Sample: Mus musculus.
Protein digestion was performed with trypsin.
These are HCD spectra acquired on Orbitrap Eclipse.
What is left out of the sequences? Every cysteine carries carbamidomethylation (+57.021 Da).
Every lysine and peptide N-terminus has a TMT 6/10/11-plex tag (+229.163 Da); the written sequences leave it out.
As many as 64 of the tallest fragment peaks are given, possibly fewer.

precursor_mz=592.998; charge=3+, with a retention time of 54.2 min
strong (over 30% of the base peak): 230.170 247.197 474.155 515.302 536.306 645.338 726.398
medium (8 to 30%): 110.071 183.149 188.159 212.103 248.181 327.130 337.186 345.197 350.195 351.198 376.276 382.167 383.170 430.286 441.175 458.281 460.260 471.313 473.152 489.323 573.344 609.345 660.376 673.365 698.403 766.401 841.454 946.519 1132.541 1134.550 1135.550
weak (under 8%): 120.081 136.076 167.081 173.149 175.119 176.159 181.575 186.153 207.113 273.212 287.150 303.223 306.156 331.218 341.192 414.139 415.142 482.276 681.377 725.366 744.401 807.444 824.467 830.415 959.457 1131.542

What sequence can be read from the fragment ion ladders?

With a charge of 3+, the precursor at m/z 592.998 amounts to 1775.972 Da as a neutral molecule.

Stepping through the y ions from the C-terminus, beginning from water plus a proton (19.018):
y1 376.276: +357.258 = K(+229.16)
y2 536.306: +160.030 = C(+57.02)
y3 673.365: +137.059 = H
y4 744.401: +71.036 = A
y5 841.454: +97.053 = P
Remainder from the last y ion to MH+: 935.53 = residues not identified by this step

Beginning at a proton (1.007), read the b ions from the N-terminus:
b1 345.197: +344.190 = D with the terminal +229.16
b2 458.281: +113.084 = L/I
b3 515.302: +57.021 = G
b5 726.398: +211.096 = perhaps N + P (order unknown)

Across the two ladders, b 726.398 to the complement of y 841.454: 210.13 = perhaps L/I + P (order unknown)

So far the sequence reads DLG{211.096}{210.13}PAHCK, with masses in place of the unread parts. Each L may be isoleucine.

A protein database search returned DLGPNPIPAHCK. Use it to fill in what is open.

PN weighs 211.096, for the gap of 211.096.
PI weighs 210.137, for the gap of 210.13.
Total: 1775.976 Da calculated, 1775.972 Da from the precursor.

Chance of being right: 99%
Fragment annotation:
| m/z | ion |
|---|---|
| 376.276 | y1 +K |
| 536.306 | y2 +C |
| 673.365 | y3 +H |
| 337.186 | y3^2 |
| 744.401 | y4 +A |
| 841.454 | y5 +P |
| 345.197 | b1 +D |
| 458.281 | b2 +L |
| 515.302 | b3 +G |
| 726.398 | b5 +PN |
| 430.286 | a2 |
| 698.403 | a5 |
| 306.156 | internal PAH |
| 110.071 | Imm-H |
| 230.170 | whole tag |